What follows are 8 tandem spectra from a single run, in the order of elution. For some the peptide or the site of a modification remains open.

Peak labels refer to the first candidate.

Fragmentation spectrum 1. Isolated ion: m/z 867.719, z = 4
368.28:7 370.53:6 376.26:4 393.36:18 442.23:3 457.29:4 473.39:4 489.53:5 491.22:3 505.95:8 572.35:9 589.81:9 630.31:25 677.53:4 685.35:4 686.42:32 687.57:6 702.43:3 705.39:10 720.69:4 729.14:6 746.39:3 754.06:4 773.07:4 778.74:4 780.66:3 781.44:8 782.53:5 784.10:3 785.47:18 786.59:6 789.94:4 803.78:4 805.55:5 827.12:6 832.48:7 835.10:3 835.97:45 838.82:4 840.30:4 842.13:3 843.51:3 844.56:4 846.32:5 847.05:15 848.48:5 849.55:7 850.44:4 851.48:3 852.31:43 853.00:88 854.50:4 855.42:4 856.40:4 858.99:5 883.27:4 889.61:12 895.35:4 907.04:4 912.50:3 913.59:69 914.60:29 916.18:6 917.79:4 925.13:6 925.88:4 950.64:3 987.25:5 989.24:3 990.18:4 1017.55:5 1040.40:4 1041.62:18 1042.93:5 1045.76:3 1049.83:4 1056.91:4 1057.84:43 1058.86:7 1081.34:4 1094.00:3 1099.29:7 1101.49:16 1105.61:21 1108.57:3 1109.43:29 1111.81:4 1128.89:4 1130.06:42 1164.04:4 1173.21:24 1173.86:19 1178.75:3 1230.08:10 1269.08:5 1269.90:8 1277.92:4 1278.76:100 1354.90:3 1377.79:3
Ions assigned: 1178.75 y8, 589.81 y8^2, 1057.84 y16^2, 705.39 y16^3, 1101.49 y17^2 +S, 1130.06 y18^2 +G, 1173.21 y19^2 +S, 1230.08 y20^2 +L, 473.39 b2 +[+229.1629]-WG, 572.35 b3 +V, 686.42 b4 +N, 785.47 b5 +V, 393.36 b5^2, 913.59 b6 +Q, 505.95 b7^2 +P, 1354.90 b11, 1105.61 b8-H2O, 687.57 b4 M+1, 786.59 b5 M+1, 914.60 b6 M+1
Proposed sequence: [+229.1629]-WGVNVQPLSGSPANFEVYN[+0.9840]ALLK[+229.1629]PHDR (0.80); or [+229.1629]-WGVNVQPLSGSPAN[+0.9840]FEVYNALLK[+229.1629]PHDR (0.10)
Same sequence; the site is what is uncertain.

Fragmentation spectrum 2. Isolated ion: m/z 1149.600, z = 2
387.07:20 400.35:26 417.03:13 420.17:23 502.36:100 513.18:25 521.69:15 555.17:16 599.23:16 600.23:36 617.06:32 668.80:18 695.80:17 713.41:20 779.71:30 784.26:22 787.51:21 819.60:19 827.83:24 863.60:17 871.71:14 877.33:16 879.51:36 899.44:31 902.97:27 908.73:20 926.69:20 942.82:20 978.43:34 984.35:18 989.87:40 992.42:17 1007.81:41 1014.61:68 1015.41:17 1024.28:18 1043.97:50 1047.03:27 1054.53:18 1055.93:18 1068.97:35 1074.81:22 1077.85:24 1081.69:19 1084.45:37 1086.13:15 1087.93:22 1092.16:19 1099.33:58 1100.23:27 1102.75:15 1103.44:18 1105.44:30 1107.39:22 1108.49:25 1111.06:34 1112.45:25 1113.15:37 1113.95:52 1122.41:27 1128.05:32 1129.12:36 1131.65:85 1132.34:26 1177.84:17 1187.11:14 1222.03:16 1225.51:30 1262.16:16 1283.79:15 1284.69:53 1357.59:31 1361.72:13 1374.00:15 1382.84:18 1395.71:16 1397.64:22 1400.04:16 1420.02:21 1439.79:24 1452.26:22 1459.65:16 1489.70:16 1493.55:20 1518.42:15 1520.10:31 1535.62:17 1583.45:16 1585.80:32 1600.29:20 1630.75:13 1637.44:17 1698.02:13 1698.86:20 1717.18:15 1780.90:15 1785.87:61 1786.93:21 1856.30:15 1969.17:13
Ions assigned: 926.69 y5, 1112.45 y7 +GQ[+0.9840], 1284.69 y9 +TA, 1585.80 y11 +WD, 1698.86 y12 +L, 1785.87 y13 +S, 400.35 b2 +[+229.1629]-VA, 513.18 b3 +I, 600.23 b4 +S, 713.41 b5 +L, 899.44 b6 +W, 1014.61 b7 +D, 1630.75 b13, 871.71 a6, 1786.93 y13 M+1
Proposed sequence: [+229.1629]-VAISLWDTAGQ[+0.9840]EEYEK[+229.1629] (0.90)
Chemical formula: C98[13C]8H162N20[15N]2O34
Calculated mass: 2297.1833 Da

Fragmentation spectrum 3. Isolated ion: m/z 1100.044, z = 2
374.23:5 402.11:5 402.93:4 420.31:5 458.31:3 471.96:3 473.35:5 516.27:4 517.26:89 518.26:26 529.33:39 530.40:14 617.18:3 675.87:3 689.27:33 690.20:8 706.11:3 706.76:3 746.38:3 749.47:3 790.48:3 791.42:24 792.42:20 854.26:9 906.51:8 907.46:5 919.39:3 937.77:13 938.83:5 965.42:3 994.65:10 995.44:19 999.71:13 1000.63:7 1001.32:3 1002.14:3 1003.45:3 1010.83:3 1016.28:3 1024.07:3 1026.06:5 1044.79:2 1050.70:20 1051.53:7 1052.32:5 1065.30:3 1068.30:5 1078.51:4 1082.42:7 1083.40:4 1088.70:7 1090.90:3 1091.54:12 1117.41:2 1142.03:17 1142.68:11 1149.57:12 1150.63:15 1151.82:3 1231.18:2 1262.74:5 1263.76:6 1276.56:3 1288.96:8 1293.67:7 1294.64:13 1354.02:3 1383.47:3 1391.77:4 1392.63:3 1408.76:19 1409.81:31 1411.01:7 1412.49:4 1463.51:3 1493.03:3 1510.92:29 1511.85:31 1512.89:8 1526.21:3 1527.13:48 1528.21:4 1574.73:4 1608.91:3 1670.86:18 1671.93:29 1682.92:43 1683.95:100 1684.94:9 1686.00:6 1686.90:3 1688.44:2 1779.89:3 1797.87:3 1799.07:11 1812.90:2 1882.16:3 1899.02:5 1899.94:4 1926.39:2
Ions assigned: 458.31 y4, 529.33 y5 +A, 791.42 y7 +FD, 906.51 y8 +D, 1149.57 y11 +GGE, 1262.74 y12 +L, 1409.81 y13 +F, 1510.92 y14 +T, 1682.92 y16 +GD, 1797.87 y17 +N[+0.9840], 1899.02 y18 +T, 517.26 b3 +[+229.1629]-ATN[+0.9840], 689.27 b5 +GD, 790.48 b6 +T, 937.77 b7 +F, 1050.70 b8 +L, 1293.67 b11 +GGE, 1408.76 b12 +D, 1670.86 b14 +FD, 1812.90 b16 +AA, 1608.91 y15-NH3, 1779.89 y17-H2O, 919.39 b7-H2O, 1276.56 b11-NH3, 374.23 a2, 518.26 b3 M+1, 530.40 y5 M+1, 690.20 b5 M+1, 907.46 y8 M+1, 938.83 b7 M+1, 1051.53 b8 M+1, 1411.01 y13 M+1, 1511.85 y14 M+1, 1899.94 y18 M+1
Proposed sequence: [+229.1629]-ATN[+0.9840]GDTFLGGEDFDAALVR (0.98)
Chemical formula: C93[13C]4H148N23[15N]O34
Calculated mass: 2198.0694 Da

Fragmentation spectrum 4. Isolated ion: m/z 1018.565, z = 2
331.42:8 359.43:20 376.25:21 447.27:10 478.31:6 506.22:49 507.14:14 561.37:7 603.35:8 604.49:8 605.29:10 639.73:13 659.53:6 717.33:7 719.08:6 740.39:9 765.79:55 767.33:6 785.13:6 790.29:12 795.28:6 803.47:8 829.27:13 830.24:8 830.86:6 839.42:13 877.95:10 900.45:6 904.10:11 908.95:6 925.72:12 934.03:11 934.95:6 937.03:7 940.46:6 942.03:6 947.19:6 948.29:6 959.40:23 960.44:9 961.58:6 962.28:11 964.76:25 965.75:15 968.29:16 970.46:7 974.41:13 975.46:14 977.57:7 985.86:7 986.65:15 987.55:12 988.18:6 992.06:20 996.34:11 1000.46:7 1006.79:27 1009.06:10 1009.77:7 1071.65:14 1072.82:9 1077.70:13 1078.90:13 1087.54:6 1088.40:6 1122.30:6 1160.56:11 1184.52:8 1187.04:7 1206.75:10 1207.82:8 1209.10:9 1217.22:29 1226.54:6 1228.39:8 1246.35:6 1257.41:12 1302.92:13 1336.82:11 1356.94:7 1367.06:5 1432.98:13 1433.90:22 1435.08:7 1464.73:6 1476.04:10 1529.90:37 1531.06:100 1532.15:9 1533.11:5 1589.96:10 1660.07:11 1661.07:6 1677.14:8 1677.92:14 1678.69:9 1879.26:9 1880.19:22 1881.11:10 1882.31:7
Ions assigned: 376.25 y1 +K[+229.1629], 447.27 y2 +A, 659.53 y4 +VL, 964.76 y7 +SSM, 1077.70 y8 +I, 1206.75 y9 +E, 1432.98 y11 +PE, 1529.90 y12 +P, 765.79 y12^2, 1677.14 y13 +F, 506.22 b2 +[+229.1629]-EF, 603.35 b3 +P, 829.27 b5 +PE, 1071.65 b7 +EI, 940.46 b6-H2O, 331.42 a1, 478.31 a2, 359.43 b1 or y1-NH3, 1660.07 b13 or y13-NH3, 1009.06 prec-H2O^2, 507.14 b2 M+1, 830.24 b5 M+1, 965.75 y7 M+1, 1072.82 b7 M+1, 1207.82 y9 M+1
Proposed sequence: [+229.1629]-EFPPEEISSMVLAK[+229.1629] via the M+1 peak (0.99)
Chemical formula: C87[13C]8H153N17[15N]2O27S
Calculated mass: 2034.1113 Da

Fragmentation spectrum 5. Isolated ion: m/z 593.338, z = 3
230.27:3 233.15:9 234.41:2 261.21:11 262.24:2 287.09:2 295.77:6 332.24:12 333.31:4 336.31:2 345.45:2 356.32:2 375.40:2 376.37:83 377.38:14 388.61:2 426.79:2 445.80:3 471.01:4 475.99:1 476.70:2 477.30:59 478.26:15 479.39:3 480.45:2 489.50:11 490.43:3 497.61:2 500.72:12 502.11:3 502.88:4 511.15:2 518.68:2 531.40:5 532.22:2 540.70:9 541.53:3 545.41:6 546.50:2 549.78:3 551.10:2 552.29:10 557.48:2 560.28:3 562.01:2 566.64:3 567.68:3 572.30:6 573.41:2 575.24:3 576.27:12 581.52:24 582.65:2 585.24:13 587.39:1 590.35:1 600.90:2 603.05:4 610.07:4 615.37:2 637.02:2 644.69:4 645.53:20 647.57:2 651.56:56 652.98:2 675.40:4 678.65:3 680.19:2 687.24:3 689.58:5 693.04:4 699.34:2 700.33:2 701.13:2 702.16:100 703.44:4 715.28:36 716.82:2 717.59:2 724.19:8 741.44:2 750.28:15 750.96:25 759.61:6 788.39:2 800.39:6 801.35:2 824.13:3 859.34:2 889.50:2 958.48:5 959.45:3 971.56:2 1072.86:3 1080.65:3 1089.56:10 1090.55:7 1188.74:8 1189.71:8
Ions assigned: 376.37 y1 +K[+229.1629], 477.30 y2 +T, 295.77 y3^2 +L, 689.58 y4 +V, 675.40 y10^2, 724.19 y11^2 +P, 759.61 y12^2 +A, 261.21 b2 +LF, 332.24 b3 +A, 800.39 b7, 958.48 b9 +SA, 1089.56 b10 +M, 545.41 b10^2, 1188.74 b11 +V, 651.56 b12^2 +L, 702.16 b13^2 +T, 233.15 a2, 377.38 y1 M+1, 478.26 y2 M+1, 801.35 b7 M+1, 959.45 b9 M+1, 1090.55 b10 M+1
Proposed sequence: LFAPEELSAMVLTK[+229.1629] (0.99)
Chemical formula: C79[13C]4H137N16[15N]O23S
Calculated mass: 1776.9898 Da

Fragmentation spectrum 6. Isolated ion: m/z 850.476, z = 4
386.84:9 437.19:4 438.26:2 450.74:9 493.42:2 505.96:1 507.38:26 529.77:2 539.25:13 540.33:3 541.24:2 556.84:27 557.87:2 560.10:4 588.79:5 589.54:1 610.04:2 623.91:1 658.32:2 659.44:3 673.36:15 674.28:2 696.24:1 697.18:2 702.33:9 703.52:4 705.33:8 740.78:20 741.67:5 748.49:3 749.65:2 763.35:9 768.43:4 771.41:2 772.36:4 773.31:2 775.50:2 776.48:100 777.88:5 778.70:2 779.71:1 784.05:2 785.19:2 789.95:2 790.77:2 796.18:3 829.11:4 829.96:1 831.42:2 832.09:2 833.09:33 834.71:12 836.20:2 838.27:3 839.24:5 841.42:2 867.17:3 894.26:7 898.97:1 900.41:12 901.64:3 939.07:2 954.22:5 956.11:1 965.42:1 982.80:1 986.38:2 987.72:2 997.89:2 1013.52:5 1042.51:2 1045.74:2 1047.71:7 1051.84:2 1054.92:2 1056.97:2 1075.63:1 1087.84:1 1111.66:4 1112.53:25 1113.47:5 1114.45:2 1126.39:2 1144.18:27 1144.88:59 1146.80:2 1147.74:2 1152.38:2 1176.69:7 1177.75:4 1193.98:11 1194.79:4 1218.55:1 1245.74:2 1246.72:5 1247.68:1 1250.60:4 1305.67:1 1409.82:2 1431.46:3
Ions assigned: 539.25 y5, 702.33 y6 +Y, 831.42 y7 +E, 1176.69 y10 +PFT, 588.79 y10^2, 1144.18 y18^2, 763.35 y18^3, 1193.98 y19^2 +V, 673.36 b5, 772.36 b6 +V, 386.84 b6^2, 900.41 b7 +Q, 450.74 b7^2, 1013.52 b8 +I, 507.38 b8^2, 1112.53 b9 +V, 556.84 b9^2, 834.71 b12^2 +PTK[+229.1629], 1047.71 b16^2, 674.28 b5 M+1, 703.52 y6 M+1, 773.31 b6 M+1, 1113.47 b9 M+1, 1177.75 y10 M+1
Proposed sequence: [+229.1629]-GDSALVQIVPTK[+229.1629]PMVVEPFTEYPPLGR (0.99)
Chemical formula: C151[13C]8H254N34[15N]2O43S
Calculated mass: 3397.8725 Da

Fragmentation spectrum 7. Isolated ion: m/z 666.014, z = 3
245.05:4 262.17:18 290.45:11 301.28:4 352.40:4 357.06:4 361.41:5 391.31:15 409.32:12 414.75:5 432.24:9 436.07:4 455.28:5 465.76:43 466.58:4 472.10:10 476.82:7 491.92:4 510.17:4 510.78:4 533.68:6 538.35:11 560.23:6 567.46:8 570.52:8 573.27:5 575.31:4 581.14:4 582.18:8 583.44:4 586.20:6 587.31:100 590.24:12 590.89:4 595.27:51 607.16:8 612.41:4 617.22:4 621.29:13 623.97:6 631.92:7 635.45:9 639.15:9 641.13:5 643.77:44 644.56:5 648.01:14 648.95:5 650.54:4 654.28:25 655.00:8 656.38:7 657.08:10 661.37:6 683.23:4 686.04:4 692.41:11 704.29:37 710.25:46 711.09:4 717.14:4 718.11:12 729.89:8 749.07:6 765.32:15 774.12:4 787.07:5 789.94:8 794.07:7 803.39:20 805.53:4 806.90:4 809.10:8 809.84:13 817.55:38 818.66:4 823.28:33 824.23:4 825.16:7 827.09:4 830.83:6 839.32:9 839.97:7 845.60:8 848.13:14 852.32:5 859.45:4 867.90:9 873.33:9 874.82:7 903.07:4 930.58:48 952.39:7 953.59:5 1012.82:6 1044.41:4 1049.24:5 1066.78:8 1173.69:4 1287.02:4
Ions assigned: 262.17 y2 +SR, 391.31 y3 +E, 538.35 y4 +F, 595.27 y5 +G, 710.25 y6 +D, 823.28 y7 +L, 952.39 y8 +Q[+0.9840], 476.82 y8^2, 590.24 y10^2 +LN, 575.31 b3 +[+229.1629]-TML, 704.29 b4 +E, 817.55 b5 +L, 409.32 b5^2, 930.58 b6 +L, 465.76 b6^2, 1173.69 b8 +NQ[+0.9840], 587.31 b8^2, 643.77 b9^2 +L, 729.89 b11^2 +DG, 803.39 b12^2 +F, 867.90 b13^2 +E, 692.41 y6-H2O or b10-H2O^2, 711.09 y6 M+1, 818.66 b5 M+1, 824.23 y7 M+1, 953.59 y8 M+1
Proposed sequence: [+229.1629]-TMLELLNQ[+0.9840]LDGFESR (0.95)
Chemical formula: C84[13C]4H143N20[15N]O29S
Calculated mass: 1995.0186 Da

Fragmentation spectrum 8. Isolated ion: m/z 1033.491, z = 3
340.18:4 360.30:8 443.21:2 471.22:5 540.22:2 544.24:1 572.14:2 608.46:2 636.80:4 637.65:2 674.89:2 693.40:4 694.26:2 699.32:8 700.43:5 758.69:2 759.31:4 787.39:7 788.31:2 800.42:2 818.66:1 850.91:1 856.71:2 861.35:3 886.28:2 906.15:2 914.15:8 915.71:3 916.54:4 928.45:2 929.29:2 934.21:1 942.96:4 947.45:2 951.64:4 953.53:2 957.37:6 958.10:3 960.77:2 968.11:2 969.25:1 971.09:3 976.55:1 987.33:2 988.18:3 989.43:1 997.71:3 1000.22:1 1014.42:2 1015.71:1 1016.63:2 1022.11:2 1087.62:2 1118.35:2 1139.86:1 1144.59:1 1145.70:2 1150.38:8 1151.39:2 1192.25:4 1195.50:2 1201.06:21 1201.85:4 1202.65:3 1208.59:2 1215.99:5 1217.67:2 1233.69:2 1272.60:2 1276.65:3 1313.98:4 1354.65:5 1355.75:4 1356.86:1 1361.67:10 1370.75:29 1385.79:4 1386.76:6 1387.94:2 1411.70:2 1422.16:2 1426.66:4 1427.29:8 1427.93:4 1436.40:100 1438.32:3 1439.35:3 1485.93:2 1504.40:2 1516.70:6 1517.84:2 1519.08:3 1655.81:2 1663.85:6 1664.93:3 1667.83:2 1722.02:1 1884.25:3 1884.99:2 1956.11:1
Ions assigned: 360.30 y3 +MPL, 699.32 y6 +PEL, 787.39 b5, 915.71 b7 +GA, 1385.79 b12, 1516.70 b13 +M, 1663.85 b14 +F, 1150.38 b20^2, 700.43 y6 M+1, 788.31 b5 M+1, 1517.84 b13 M+1, 1664.93 b14 M+1
Proposed sequence: [+229.1629]-AEEDIGAGDQGIMFGYATNETPELMPL (0.90)
Chemical formula: C132[13C]4H209N30[15N]O47S2
Calculated mass: 3097.4463 Da

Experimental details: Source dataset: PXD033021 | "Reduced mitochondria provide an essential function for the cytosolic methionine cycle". Sample origin: Paratrimastix pyriformis. Sample details: material: cells; tmt channels: differential centrifugation subcellular fractions (LOPIT). Digestion: trypsin. Instrument: Orbitrap Fusion, CID. Fragment m/z values are accurate only to about 0.5.